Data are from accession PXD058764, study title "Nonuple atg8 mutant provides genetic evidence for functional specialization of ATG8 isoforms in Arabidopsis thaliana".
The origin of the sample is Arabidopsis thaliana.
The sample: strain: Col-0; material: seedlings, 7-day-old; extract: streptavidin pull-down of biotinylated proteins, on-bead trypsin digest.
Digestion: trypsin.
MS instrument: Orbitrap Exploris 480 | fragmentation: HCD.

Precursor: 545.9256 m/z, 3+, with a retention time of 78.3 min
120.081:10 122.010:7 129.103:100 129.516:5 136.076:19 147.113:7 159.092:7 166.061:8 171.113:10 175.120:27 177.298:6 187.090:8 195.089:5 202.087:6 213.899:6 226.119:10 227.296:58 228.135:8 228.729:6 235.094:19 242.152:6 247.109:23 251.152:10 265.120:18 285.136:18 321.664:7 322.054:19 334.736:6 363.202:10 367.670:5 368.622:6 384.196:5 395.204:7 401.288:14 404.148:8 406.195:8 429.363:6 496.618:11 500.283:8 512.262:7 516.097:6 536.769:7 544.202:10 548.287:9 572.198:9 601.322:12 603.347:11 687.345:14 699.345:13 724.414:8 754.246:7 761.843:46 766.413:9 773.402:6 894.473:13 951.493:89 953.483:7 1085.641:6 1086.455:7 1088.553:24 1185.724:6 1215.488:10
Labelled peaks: y1 (175.120); y3 (401.288); y5 (603.347); y6 (766.413); y7 (894.473); y8 (951.493); y9 (1088.553); y10(2+) (601.322); y12(2+) (687.345); y13(2+) (761.843); a2 (235.094); C(+45.99)GD internal (322.054); imm. Y (136.076)
Best hit: IC(+45.99)GDIHGQYSDLLR
Est. probability: 99%
PTMs: methylthio (MMTS) blocking on C2
Molecular formula: C69H110N20O22S2
Calculated monoisotopic mass: 1634.7545 Da
Error: +0.3 ppm
Matched intensity: 36%
Observed mass: 1634.755 Da
Residues the ladder does not order: G3-D4, S10-D11